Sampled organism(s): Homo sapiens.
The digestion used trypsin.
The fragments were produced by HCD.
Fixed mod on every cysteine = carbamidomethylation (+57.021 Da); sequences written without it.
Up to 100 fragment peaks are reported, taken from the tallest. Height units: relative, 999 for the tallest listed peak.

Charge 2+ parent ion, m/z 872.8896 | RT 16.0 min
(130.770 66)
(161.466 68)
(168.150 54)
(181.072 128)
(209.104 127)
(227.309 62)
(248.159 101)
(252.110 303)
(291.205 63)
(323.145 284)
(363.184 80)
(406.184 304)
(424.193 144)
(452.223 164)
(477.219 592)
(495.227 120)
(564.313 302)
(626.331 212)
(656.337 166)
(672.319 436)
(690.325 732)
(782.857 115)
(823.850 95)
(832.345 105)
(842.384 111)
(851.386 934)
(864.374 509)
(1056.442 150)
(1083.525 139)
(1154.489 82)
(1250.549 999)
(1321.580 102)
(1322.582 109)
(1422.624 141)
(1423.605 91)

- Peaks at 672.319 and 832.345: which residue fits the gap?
  Observed difference: 160.026. Matching residue: cysteine (C) with carbamidomethylation. Residue mass: 160.031.

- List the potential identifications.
  (+43.01)-HAATAPPHSCPPDDTK (almost certain)

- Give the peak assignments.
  {"b1": 181.072, "y2": 248.159, "b2": 252.110, "b3": 323.145, "y3": 363.184, "b4-H2O": 406.184, "b4": 424.193, "b5-H2O": 477.219, "b5": 495.227, "y6": 672.319, "y15²⁺": 782.857, "y7": 832.345, "parent-NH3²⁺": 864.374, "y9": 1056.442, "y11": 1250.549, "y12": 1321.580, "y12 13C": 1322.582, "y13": 1422.624}

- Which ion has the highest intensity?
  The peak at m/z 1250.549 belongs to y11, i.e. the last 11 residues (PPHSCPPDDTK), charge 1+.